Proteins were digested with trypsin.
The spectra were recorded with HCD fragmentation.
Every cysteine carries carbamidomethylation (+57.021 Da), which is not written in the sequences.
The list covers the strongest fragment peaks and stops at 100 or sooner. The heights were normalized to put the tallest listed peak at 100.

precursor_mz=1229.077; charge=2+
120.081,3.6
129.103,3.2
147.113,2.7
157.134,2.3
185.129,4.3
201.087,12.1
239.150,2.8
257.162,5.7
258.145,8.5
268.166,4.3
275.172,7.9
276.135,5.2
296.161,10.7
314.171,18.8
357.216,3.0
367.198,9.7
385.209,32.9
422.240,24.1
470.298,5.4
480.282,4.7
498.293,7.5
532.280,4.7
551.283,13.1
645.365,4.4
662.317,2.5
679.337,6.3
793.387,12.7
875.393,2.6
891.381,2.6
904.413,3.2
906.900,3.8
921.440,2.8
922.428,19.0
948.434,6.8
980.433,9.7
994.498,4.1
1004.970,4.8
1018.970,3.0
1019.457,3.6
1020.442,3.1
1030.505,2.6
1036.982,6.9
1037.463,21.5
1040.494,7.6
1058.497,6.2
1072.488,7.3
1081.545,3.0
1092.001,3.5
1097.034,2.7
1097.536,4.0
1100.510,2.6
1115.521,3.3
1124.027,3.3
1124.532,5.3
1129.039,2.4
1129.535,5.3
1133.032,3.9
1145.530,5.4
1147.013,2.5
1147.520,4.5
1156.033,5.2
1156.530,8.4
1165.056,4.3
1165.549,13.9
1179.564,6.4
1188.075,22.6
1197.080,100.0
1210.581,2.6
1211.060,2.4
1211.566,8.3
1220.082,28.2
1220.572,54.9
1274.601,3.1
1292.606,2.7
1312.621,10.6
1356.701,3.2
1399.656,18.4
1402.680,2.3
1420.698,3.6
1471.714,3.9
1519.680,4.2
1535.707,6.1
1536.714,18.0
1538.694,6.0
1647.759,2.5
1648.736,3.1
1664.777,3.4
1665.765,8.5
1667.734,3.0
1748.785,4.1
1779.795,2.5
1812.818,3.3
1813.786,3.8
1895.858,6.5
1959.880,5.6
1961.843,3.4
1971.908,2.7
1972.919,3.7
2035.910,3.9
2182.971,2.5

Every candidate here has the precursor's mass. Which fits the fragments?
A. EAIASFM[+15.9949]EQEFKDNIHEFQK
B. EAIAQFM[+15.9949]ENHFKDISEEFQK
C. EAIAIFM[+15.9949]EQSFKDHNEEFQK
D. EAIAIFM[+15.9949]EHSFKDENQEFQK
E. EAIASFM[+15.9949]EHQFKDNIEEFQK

EAIAIFM[+15.9949]EHSFKDENQEFQK, option D.

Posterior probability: 0.99
Ion assignments:
F immonium	120.081
y1-H2O+	129.103
y1+	147.113
int(AI-CO)	157.134
int(AI)	185.129
b2+	201.087
y2-H2O+	257.162
y2-NH3+	258.145
y2+	275.172
int(FQ)	276.135
b3-H2O+	296.161
b3+	314.171
a4+	357.216
b4-H2O+	367.198
b4+	385.209
y3+	422.240
a5+	470.298
b5-H2O+	480.282
b5+	498.293
y4+	551.283
b6+	645.365
y5-NH3+	662.317
y5+	679.337
y6+	793.387
y7-H2O+	904.413
y14++	906.900
b8+	921.440
y7+	922.428
y15-CH4SO++	948.434
y15++	980.433
b9-CH4SO+	994.498
y16-CH4SO++	1004.970
y8-H2O+	1019.457
y8-NH3+	1020.442
a9+	1030.505
y16++	1036.982
y8+	1037.463
b9-H2O+	1040.494
b9+	1058.497
y17++	1072.488
b18++	1092.001
y18-CH4SO++	1097.034
y18-CH4SO++ isotope	1097.536
y18++	1129.039
y18++ isotope	1129.535
b10+	1145.530
b19-H2O++	1147.013
b19-H2O++ isotope	1147.520
b19++	1156.033
b19++ isotope	1156.530
y9+	1165.549
prec-CH4SO++	1197.080
prec-H2O++	1220.082
prec-NH3++	1220.572
b11-H2O+	1274.601
b11+	1292.606
y10+	1312.621
b12-CH4SO+	1356.701
y11+	1399.656
b12-H2O+	1402.680
b12+	1420.698
y12-NH3+	1519.680
b13+	1535.707
y12+	1536.714
b14-NH3+	1647.759
y13-NH3+	1648.736
b14+	1664.777
y13+	1665.765
y14-CH4SO+	1748.785
y15-CH4SO+	1895.858
y15+	1959.880
b17-CH4SO+	1971.908
b17-CH4SO+ isotope	1972.919
b17+	2035.910
b18+	2182.971